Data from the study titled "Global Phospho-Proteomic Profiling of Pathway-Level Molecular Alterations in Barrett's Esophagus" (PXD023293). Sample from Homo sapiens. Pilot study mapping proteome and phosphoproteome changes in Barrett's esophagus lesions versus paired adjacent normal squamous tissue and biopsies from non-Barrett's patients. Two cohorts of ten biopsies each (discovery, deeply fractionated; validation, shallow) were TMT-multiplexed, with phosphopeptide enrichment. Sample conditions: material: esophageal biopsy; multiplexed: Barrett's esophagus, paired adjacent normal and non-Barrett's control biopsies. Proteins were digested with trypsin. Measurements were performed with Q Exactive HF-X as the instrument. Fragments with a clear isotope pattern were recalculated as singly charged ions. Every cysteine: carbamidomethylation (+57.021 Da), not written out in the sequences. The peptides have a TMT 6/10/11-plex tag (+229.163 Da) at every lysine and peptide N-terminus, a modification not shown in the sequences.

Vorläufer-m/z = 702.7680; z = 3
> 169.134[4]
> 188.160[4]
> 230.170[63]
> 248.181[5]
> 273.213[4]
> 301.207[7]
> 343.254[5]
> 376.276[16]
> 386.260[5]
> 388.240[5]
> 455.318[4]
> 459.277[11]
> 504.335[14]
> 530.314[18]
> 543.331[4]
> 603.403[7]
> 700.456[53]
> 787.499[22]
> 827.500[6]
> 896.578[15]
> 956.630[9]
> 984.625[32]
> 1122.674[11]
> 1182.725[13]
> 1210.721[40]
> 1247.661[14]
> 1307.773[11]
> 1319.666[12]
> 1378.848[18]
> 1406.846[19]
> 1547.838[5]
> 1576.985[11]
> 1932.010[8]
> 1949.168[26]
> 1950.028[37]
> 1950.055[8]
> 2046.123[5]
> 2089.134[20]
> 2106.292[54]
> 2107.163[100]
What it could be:
#1 ASAAPKPEPVPVQK - 0.99
PTMs: only the fixed ones
Precursor mass error: +0.2 ppm
Bond coverage: 11 of 13
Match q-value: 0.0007
Protein match: PDZ and LIM domain protein 5 (PDLIM5, Q96HC4)
Residues: 84-97
Neutral mass: 2105.282 Da
Stretches of unproven order: P5-K6, P7-E8
Peak annotations:
- y1, 376.276
- y2, 504.335
- y3, 603.403
- y4, 700.456
- y6, 896.578
- y8, 1122.674
- y10, 1576.985
- b1, 301.207
- b2, 388.240
- b3, 459.277
- b4, 530.314
- b6, 984.625
- b8, 1210.721
- b9, 1307.773
- b10, 1406.846
- a1, 273.213
- a6, 956.630
- a8, 1182.725
- a10, 1378.848
- precursor, 2106.292
- tag ion, 230.170